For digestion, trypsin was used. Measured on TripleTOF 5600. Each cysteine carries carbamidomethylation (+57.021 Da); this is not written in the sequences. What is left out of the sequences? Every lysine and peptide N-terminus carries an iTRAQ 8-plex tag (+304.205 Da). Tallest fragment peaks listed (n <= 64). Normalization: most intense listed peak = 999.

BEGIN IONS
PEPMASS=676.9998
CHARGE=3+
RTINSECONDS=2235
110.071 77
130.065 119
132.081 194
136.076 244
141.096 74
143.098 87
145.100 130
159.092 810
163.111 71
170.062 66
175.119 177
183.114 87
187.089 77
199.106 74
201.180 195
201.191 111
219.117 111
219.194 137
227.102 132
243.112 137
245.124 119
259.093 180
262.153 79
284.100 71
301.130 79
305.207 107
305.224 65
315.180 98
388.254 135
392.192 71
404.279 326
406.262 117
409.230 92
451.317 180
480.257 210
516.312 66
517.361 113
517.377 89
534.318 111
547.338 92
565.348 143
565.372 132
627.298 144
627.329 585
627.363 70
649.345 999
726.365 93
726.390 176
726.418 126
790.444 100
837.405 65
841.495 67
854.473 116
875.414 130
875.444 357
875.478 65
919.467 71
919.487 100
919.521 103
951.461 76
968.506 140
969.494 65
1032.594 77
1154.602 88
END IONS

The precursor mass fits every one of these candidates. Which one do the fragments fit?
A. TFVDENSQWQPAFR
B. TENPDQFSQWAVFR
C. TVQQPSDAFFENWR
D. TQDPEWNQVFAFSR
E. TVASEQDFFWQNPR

It's D: TQDPEWNQVFAFSR.

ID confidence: 0.99
What each peak is: 159.092 = imm. W, 175.119 = y1, 199.106 = int(PE-CO), 227.102 = int(PE), 243.112 = int(NQ), 245.124 = y2-NH3, 262.153 = y2, 301.130 = int(WN), 392.192 = y3-NH3, 406.262 = b1, 480.257 = y4, 516.312 = b2-H2O, 534.318 = b2, 627.329 = y5, 649.345 = b3, 726.390 = y6, 875.444 = b5, 951.461 = y8-NH3, 968.506 = y8